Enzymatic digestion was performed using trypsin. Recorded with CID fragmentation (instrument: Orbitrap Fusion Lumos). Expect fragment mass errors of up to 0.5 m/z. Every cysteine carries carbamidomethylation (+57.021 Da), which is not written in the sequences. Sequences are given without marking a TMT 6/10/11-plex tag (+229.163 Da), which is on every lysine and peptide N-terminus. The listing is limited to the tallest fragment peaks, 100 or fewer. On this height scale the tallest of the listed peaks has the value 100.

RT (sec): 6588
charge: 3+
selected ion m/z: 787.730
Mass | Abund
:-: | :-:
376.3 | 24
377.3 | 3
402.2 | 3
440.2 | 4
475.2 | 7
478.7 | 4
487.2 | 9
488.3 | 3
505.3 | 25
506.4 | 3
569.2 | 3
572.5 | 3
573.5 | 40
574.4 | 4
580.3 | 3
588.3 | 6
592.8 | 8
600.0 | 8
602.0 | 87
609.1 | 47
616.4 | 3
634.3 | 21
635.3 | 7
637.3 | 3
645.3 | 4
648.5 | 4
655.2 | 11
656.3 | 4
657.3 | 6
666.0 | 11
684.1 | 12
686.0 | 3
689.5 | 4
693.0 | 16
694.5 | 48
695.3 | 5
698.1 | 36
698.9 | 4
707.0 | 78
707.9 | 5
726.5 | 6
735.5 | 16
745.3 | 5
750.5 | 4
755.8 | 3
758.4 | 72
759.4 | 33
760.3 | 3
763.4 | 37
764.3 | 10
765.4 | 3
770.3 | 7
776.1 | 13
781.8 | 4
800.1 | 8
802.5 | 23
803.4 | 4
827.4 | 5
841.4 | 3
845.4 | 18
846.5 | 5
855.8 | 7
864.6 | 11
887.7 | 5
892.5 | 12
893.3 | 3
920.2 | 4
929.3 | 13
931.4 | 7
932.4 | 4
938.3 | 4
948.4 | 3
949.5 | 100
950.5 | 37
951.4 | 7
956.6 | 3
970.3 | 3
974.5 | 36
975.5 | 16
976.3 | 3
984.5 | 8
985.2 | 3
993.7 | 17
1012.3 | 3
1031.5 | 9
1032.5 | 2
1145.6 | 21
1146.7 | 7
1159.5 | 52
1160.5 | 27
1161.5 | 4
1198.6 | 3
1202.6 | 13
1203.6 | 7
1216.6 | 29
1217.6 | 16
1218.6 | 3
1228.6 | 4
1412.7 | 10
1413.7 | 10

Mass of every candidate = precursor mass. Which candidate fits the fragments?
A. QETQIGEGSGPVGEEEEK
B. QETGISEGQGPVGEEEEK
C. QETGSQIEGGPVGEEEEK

B
Matched b and y ion counts: 19 for A, 26 for B and 20 for C.

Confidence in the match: near certain, 99%
Fragment assignments: 376.3 y_1, 377.3 y_1 M+1, 487.2 b_2, 505.3 y_2, 506.4 y_2 M+1, 573.5 y_8^2+, 580.3 b_9^2+, 588.3 b_3, 600.0 b_10-H2O^2+, 602.0 y_9^2+, 609.1 b_10^2+, 616.4 y_3-H2O, 634.3 y_3, 635.3 y_3 M+1, 645.3 b_4, 666.0 y_10^2+, 694.5 y_11^2+, 698.1 b_12-H2O^2+, 707.0 b_12^2+, 735.5 b_13^2+, 745.3 y_4-H2O, 758.4 b_5, 759.4 b_5 M+1, 763.4 y_4, 764.3 y_4 M+1, 800.1 b_14^2+, 802.5 y_13^2+, 845.4 b_6, 846.5 b_6 M+1, 864.6 b_15^2+, 892.5 y_5, 893.3 y_5 M+1, 929.3 b_16^2+ or y_16-H2O^2+, 931.4 y_6-H2O, 932.4 y_6-H2O M+1, 949.5 y_6, 950.5 y_6 M+1, 974.5 b_7, 975.5 b_7 M+1, 984.5 b_17-H2O^2+, 993.7 b_17^2+ or y_17-H2O^2+, 1031.5 b_8, 1032.5 b_8 M+1, 1145.6 y_8, 1146.7 y_8 M+1, 1159.5 b_9, 1160.5 b_9 M+1, 1198.6 b_10-H2O, 1202.6 y_9, 1203.6 y_9 M+1, 1216.6 b_10, 1217.6 b_10 M+1, 1412.7 b_12, 1413.7 b_12 M+1